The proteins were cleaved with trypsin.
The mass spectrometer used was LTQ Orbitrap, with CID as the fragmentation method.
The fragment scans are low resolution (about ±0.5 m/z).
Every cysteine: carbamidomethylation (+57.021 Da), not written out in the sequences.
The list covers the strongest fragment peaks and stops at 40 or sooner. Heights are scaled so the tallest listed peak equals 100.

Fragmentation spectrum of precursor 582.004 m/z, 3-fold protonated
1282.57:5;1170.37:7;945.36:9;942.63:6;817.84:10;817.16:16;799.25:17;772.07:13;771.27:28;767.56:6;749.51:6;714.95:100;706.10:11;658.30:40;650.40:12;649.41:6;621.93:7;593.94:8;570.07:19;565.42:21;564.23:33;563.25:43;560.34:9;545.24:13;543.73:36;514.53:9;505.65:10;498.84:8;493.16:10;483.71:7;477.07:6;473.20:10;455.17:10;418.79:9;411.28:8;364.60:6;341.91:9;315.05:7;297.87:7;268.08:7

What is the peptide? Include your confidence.
DSLIEKIKESLNQVK, secure

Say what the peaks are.
714.95 = y12^2, 563.25 = b10-H2O^2, 658.30 = y11^2, 543.73 = y14^3, 771.27 = y13^2, 799.25 = b7 or b14^2, 817.16 = y7, 706.10 = y12-H2O^2 or y12-NH3^2, 473.20 = y8^2, 455.17 = b8-H2O^2, 514.53 = y13^3, 945.36 = y8, 593.94 = y10^2, 297.87 = b3-H2O, 477.07 = y12^3, 649.41 = y11-H2O^2